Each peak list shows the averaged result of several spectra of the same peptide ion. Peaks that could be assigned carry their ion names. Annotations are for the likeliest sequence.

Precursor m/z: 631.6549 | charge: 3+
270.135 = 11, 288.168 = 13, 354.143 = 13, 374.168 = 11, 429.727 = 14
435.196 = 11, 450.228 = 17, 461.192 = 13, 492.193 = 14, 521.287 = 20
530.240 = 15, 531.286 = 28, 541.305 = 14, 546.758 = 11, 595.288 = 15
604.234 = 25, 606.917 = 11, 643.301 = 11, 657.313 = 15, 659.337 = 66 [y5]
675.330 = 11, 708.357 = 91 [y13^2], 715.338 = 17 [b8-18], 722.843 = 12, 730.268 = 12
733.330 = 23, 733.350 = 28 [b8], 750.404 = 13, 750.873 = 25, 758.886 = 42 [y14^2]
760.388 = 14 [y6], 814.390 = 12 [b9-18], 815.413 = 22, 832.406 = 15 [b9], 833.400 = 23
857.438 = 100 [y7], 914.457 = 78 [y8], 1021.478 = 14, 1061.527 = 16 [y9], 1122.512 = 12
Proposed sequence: GGVYTPGTVFGPTDLQQR, fairly high
Modified residues: none
Theoretical neutral mass: 1891.9428 Da
Backbone bonds with an ion: 8 of 17
Residues the ladder does not order: G1-Y4, P6-T8, D14-R18

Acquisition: The sample was taken from Zea mays. Tandem mass spectra were obtained by CID.